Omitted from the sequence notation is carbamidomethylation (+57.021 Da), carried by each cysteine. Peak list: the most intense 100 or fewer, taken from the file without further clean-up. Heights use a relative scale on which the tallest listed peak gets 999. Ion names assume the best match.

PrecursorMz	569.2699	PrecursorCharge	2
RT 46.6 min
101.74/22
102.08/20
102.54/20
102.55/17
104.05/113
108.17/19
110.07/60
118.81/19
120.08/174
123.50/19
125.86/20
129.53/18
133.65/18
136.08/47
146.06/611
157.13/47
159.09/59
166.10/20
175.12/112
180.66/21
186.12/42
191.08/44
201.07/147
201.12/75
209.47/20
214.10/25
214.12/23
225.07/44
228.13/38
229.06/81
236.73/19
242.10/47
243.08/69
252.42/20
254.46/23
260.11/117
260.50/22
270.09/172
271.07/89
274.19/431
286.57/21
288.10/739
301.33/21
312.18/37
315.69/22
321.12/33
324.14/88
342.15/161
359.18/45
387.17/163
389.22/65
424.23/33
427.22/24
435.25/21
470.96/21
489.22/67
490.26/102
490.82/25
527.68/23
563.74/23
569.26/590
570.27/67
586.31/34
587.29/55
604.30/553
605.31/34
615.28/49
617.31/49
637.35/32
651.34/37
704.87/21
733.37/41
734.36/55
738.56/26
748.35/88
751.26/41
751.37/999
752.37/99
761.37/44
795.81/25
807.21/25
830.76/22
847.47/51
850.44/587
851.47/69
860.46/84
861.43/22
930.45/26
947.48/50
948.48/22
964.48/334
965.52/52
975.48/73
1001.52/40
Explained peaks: y6 at 751.37, b2 at 288.10, a1 at 146.06, y7 at 850.44, y5 at 604.30, y2 at 274.19, y8 at 964.48, imm. F at 120.08, b2-H2O at 270.09, b3 at 387.17, a2 at 260.11, imm. M at 104.05, y1 at 175.12, y4 at 490.26, y6 13C at 752.37, b2-NH3 at 271.07, y3 at 389.22, a3 at 359.18, internal NV-CO at 186.12, y6-H2O at 733.37, y5 13C at 605.31, internal NV at 214.12
Top candidate: (ac)-MNVFNTDVR (99%)
PTMs: acetylation on the N-terminus; Matched intensity: 62%; From protein: Sarcoplasmic/endoplasmic reticulum calcium ATPase 1 (ATP2A1, O14983); Location: 452-460; Protein's organism: Homo sapiens; Order not fixed by the main ion series: none

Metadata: organism=Homo sapiens. Protease used: trypsin. Fragmentation = HCD.